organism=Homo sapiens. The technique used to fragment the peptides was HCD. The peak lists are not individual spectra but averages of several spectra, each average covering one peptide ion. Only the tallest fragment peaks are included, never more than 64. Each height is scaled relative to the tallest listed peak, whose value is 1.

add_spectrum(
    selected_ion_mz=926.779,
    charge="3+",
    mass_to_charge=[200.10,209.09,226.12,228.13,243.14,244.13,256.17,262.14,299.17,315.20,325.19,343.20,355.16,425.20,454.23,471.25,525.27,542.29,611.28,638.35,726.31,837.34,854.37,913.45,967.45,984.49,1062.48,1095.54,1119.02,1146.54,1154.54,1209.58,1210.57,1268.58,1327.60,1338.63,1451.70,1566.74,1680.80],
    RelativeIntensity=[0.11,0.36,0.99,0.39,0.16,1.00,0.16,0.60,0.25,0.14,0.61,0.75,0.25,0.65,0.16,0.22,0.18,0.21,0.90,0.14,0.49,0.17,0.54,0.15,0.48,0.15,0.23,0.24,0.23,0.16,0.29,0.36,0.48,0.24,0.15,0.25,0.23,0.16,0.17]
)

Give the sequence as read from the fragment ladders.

The neutral mass of the precursor (m/z 926.779, 3+) is 2777.315 Da.

We read the y series from the C-terminus, starting from water plus a proton (19.018):
y2 262.14: +243.12 = possibly D + K, or R + S (order not shown)
y3 425.20: +163.06 = Y
y4 611.28: +186.08 = W
y5 726.31: +115.03 = D
y6 854.37: +128.06 = Q
y7 967.45: +113.08 = L/I
y8 1095.54: +128.09 = K
y9 1209.58: +114.04 = N
y10 1338.63: +129.05 = E
y11 1451.70: +113.07 = L/I
y12 1566.74: +115.04 = D
y13 1680.80: +114.06 = N
Gap from the last y ion to MH+: 1097.52 = an open gap

The b series goes from the N-terminus, and its starting value is a proton (1.007):
b2 244.13: +243.12 = possibly D + K, or R + S (order not shown)
b3 343.20: +99.07 = V
b4 471.25: +128.05 = Q
b5 542.29: +71.04 = A
b? 913.45: +371.16 = an open gap
b? 984.49: +71.04 = A
b? 1327.60: +343.11 = an open gap

The complement of y 1680.80 lies 114.04 from b 984.49: N

Reading, N- to C-terminus: <gap 243.12>VQA<gap 371.16>ANNDLENKLQDWY<gap 243.12> (unresolved stretches are given as masses). Any L could be I.

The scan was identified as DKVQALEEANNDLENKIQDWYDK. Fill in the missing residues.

The gap of 243.12 is DK, calculated 243.122.
The gap of 371.16 is LEE, calculated 371.169.
The gap of 243.12 is DK, calculated 243.122.
The whole peptide comes to 2777.314 Da, against 2777.315 measured.

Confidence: 0.99
Matched peaks:
b2: 244.13
b2-18: 226.12
y4: 611.28
b3: 343.20
y3: 425.20
b3-18: 325.19
y2: 262.14
y6: 854.37
y5: 726.31
y7: 967.45
y9+i: 1210.57
VQ internal: 228.13
y9: 1209.58
y19(2+): 1154.54
VQA internal: 299.17
y10: 1338.63
y8: 1095.54
y11: 1451.70
y17(2+): 1062.48
y18(2+): 1119.02
b4: 471.25
b5: 542.29
b5-17: 525.27
y6-17: 837.34
y13: 1680.80
y12: 1566.74
LE internal: 243.14
b4-17: 454.23
b12: 1327.60
b9: 984.49
b8: 913.45
b6-17: 638.35
a3: 315.20
QA internal: 200.10